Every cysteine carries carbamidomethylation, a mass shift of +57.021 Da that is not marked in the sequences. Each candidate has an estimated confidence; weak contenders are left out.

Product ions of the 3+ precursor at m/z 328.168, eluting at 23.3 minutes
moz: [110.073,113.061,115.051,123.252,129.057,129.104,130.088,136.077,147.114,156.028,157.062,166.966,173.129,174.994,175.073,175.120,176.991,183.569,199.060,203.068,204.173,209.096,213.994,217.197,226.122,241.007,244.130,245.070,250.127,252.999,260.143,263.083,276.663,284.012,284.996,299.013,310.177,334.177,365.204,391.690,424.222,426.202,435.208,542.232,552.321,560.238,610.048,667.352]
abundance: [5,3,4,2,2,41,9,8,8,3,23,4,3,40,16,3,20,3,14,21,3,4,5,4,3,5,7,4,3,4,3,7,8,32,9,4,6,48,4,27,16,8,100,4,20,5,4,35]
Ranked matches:
#1 LSDDKNYK - almost certain
Share of listed intensity explained: 62% | Protein: BAG family molecular chaperone regulator 5 (BAG5, Q9UL15) | Residues whose order the peaks leave open: none
Labelled peaks: 147.114 is y1+, 310.177 is y2+, 424.222 is y3+, 552.321 is y4+, 276.663 is y4++, 667.352 is y5+, 334.177 is y5++, 391.690 is y6++, 435.208 is y7++, 129.104 is y1-H2O+, 130.088 is y1-NH3+, 426.202 is y7-H2O++, 173.129 is a2+, 175.073 is SD-CO internal, 203.068 is SD internal, 244.130 is DK internal, 136.077 is Y immonium

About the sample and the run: Sample source (organism): Homo sapiens. Acquired with HCD fragmentation.